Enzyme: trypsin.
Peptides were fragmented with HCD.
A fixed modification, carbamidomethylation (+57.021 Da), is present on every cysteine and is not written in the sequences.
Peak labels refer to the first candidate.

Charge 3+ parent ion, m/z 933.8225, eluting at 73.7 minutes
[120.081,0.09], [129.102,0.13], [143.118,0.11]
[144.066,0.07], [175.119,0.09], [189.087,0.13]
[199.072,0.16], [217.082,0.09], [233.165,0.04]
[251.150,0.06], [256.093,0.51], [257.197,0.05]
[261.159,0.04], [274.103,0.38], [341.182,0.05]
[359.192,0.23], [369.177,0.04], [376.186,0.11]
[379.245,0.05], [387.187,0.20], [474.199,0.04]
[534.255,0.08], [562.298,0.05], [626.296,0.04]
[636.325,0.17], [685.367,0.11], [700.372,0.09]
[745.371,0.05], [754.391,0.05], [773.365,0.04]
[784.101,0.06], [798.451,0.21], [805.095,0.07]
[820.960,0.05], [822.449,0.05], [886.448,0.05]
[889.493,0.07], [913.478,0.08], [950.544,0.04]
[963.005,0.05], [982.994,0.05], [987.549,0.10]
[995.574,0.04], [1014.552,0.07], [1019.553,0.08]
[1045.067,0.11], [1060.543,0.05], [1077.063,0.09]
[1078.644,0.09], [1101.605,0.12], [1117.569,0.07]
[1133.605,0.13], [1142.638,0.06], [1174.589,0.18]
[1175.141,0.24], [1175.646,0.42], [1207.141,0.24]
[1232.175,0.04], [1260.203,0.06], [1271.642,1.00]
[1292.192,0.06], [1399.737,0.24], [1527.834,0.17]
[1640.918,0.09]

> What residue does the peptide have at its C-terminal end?
Arginine, symbol R.

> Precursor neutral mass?
2798.446 Da, obtained as 3 × (m/z − 1.00728).

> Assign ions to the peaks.
y11 at 1271.642; b3-H2O at 256.093; y20-CH4SO^2 M+1 at 1175.646; b3 at 274.103; y20^2 at 1207.141; y12 at 1399.737; y20-CH4SO^2 at 1175.141; a4 at 359.192; y6 at 798.451; b4 at 387.187; y10 at 1174.589; y13 at 1527.834; y11^2 at 636.325; b2-H2O at 199.072; y19^2 at 1133.605; a2 at 189.087; y19-CH4SO^2 at 1101.605; y18-CH4SO^2 at 1045.067; y5 at 685.367; int FLD at 376.186; y17-CH4SO^2 at 987.549; y14 at 1640.918; b2 at 217.082; imm. F at 120.081; y18^2 at 1077.063; y12^2 at 700.372; y1 at 175.119; y17^2 at 1019.553; y7 at 913.478; b5 at 534.255; y9 at 1117.569; y15^2 at 889.493; int HL at 251.150; y22^2 at 1292.192; int HLK at 379.245; y16^2 at 963.005; int KK at 257.197; y8 at 1060.543; y14^2 at 820.960; b4-H2O at 369.177; int IF at 261.159; int PGGFD at 474.199; int IF-CO at 233.165

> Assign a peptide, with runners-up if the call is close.
DTGIFLDLM[Oxidation]HLKKPGGFDISLFYR
Reliability: 99%

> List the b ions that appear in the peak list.
b2, b3, b4 and b5.

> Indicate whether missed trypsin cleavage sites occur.
The number of missed sites is 1: after K12.

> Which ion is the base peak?
m/z 1271.642 is y11: the last 11 residues (PGGFDISLFYR), charge 1+.